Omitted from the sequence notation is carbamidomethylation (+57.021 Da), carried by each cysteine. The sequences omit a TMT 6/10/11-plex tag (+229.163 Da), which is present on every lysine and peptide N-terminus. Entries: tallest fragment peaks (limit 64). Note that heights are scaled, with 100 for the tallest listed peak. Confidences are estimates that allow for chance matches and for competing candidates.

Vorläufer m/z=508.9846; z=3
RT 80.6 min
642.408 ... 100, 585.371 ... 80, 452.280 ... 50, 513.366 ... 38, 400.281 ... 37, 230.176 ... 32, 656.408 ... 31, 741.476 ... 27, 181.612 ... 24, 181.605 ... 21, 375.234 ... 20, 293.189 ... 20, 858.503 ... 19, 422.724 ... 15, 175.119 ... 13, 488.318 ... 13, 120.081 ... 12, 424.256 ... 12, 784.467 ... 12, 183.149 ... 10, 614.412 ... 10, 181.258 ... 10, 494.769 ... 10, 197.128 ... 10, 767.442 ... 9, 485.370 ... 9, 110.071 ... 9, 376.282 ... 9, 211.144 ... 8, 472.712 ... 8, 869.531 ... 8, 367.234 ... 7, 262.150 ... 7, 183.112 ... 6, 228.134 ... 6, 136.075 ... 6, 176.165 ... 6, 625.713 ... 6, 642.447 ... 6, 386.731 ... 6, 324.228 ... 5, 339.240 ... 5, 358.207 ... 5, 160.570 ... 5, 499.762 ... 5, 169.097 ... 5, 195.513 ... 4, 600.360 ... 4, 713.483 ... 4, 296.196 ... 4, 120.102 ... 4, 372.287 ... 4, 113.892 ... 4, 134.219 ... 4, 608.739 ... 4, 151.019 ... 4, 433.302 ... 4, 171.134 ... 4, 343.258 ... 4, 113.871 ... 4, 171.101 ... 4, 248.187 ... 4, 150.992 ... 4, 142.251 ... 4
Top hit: GLIEVQAPILSR
Probability: 0.99
PTMs: only the fixed ones
Chemical formula: C66[13C]4H122N17[15N]O19
Calculated mass: 1523.9238 Da
Share of listed intensity explained: 45%
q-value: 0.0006
Protein match: Aspartate--ammonia ligase (asnA, P63624)
Observed mass: 1523.932 Da
Peak identities: y1 (175.119), y2 (262.150), y3 (375.234), y4 (488.318), y5 (585.371), y5²⁺ (293.189), y6 (656.408), y7 (784.467), b4 (642.408), b5 (741.476), b6 (869.531), y3-NH3 (358.207), y7-NH3 (767.442), internal AP (169.097), internal PI-CO (183.149), internal PI (211.144), internal VQ (228.134), internal PIL (324.228)

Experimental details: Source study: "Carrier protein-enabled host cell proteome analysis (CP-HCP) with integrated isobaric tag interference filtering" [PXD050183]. The sample comes from Escherichia coli. Sample details: strain: DH5-alpha; material: cell lysate digest; medium: LB broth. Digestion of the proteins employed trypsin. Measured on Orbitrap Fusion (HCD).